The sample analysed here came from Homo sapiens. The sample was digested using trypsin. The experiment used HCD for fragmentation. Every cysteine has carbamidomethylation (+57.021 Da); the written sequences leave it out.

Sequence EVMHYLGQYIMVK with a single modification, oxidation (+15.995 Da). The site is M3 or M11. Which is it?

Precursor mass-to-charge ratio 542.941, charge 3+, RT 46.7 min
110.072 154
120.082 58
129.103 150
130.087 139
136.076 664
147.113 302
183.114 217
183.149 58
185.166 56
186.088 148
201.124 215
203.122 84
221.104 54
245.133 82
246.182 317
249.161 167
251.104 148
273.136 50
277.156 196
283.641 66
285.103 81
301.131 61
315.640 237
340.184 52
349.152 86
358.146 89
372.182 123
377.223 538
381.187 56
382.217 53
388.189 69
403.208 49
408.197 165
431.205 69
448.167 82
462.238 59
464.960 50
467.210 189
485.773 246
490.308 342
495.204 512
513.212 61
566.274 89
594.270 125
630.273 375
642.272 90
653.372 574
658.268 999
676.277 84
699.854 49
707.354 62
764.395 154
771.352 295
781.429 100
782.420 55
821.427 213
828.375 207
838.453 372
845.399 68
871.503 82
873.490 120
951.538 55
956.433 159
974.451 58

The ion evidence from y(3) at 377.223, y(5) at 653.372 and y(7) at 838.453 matches a modified M3 and not a modification on M11. EVM[+15.9949]HYLGQYIMVK, with M3 as the site.

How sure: firm
Annotation:
* 110.07 = imm. H
* 129.10 = y(1)-18
* 130.09 = y(1)-17
* 136.08 = imm. Y
* 147.11 = y(1)
* 186.09 = internal-GQ
* 201.12 = a(2)
* 245.13 = internal-IM
* 246.18 = y(2)
* 249.16 = internal-YL-28
* 273.14 = internal-HY-28
* 277.16 = internal-YL
* 285.10 = internal-M[+15.9949]H
* 301.13 = internal-HY
* 349.15 = internal-GQY
* 358.15 = b(3)-18
* 377.22 = y(3)
* 408.20 = internal-YIM
* 448.17 = internal-M[+15.9949]HY
* 462.24 = internal-YLGQ
* 490.31 = y(4)
* 495.20 = b(4)-18
* 513.21 = b(4)
* 653.37 = y(5)
* 658.27 = b(5)-18
* 676.28 = b(5)
* 699.85 = y(11)(2+)
* 771.35 = b(6)-18
* 781.43 = y(6)
* 821.43 = y(7)-17
* 828.38 = b(7)-18
* 838.45 = y(7)
* 951.54 = y(8)
* 956.43 = b(8)-18
* 974.45 = b(8)